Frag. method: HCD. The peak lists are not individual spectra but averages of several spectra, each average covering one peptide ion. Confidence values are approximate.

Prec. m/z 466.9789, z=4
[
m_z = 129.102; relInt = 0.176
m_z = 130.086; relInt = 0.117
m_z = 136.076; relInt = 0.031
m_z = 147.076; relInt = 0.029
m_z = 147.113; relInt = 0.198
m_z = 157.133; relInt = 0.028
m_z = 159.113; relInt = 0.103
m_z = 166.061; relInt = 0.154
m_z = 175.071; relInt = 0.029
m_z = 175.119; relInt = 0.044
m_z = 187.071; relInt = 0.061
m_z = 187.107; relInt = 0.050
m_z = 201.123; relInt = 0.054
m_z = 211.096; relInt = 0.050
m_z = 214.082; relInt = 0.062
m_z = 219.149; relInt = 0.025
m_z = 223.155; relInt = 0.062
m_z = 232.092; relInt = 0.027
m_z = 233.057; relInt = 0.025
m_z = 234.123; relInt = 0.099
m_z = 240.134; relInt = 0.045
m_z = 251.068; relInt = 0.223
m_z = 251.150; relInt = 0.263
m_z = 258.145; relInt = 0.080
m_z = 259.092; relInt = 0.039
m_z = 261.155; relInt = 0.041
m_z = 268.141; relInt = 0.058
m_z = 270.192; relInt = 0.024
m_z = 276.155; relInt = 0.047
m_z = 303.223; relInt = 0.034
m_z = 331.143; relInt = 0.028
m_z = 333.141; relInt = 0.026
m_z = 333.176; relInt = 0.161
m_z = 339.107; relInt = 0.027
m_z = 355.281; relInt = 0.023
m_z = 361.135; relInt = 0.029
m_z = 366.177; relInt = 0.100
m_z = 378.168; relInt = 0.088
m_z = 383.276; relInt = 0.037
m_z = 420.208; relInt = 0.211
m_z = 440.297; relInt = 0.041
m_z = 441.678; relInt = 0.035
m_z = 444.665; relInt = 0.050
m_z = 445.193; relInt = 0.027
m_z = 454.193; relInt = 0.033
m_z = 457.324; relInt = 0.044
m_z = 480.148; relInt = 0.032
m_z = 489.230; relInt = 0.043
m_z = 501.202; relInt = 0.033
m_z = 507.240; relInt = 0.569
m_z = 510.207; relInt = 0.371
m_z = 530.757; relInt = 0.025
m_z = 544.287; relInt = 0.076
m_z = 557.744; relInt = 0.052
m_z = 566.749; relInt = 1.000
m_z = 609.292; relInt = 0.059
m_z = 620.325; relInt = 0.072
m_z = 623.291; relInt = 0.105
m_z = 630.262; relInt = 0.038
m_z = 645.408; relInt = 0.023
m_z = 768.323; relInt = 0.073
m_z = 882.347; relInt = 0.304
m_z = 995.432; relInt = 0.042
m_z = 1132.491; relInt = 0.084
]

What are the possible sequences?
IHDHDRWGDILSSGEK [99%]

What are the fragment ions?
y1 (147.113), y2 (276.155), y3 (333.176), y4 (420.208), y5 (507.240), y6 (620.325), b2 (251.150), b3 (366.177), b9 (1132.491), b9²⁺ (566.749), b9³⁺ (378.168), b10²⁺ (623.291), y1-H2O (129.102), y1-NH3 (130.086), y2-H2O (258.145), y5-H2O (489.230), b9-H2O²⁺ (557.744), a2 (223.155), internal SS-CO (147.076), internal SS (175.071), internal GE (187.071), internal LS (201.123), internal SSG-H2O (214.082), internal SSG (232.092), internal SSGE (361.135)